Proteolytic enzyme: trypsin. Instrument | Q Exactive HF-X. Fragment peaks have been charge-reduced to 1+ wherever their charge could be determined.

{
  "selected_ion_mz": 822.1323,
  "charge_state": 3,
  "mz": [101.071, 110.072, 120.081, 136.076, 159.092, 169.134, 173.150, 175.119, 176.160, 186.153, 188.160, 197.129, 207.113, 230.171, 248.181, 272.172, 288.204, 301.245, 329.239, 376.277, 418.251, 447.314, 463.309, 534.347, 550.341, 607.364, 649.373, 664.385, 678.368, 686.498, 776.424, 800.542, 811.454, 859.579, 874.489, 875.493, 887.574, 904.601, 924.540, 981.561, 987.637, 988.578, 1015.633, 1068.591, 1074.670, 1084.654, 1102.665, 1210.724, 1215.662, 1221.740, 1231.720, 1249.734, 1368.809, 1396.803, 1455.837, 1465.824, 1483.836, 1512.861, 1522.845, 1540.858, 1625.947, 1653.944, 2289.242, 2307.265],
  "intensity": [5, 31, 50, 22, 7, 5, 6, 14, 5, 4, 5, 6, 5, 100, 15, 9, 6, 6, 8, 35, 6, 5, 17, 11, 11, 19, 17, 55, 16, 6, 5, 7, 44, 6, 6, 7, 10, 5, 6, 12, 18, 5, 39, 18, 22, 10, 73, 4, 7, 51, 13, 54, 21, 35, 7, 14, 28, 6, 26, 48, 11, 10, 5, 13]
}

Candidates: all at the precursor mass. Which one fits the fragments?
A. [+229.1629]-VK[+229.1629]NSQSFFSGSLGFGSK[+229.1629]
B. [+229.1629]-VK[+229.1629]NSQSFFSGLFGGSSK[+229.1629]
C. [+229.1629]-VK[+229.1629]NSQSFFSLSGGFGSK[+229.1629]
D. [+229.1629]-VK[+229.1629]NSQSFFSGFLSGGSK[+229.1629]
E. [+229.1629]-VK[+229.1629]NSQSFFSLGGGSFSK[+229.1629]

The answer is B. Per candidate, the matched b and y ions number 16 for A, 21 for B, 14 for C, 17 for D and 16 for E.

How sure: 0.99
Assignments: whole tag = 230.171; b6 = 1102.665; y5 = 664.385; b7 = 1249.734; a7 = 1221.740; imm. F = 120.081; b10 = 1540.858; y6 = 811.454; b5 = 1015.633; y1 = 376.277; b8 = 1396.803; b9 = 1483.836; b10-H2O = 1522.845; a6 = 1074.670; a8 = 1368.809; y4 = 607.364; a5 = 987.637; y9 = 1068.591; y2 = 463.309; b9-H2O = 1465.824; b7-H2O = 1231.720; y8 = 981.561; a11 = 1625.947; y3 = 550.341; b6-H2O = 1084.654; b11 = 1653.944; b4 = 887.574; b1 = 329.239; b3 = 800.542; y10 = 1215.662; a9 = 1455.837; a4 = 859.579; b2 = 686.498; a1 = 301.245; y7 = 924.540; a10 = 1512.861; imm. Q = 101.071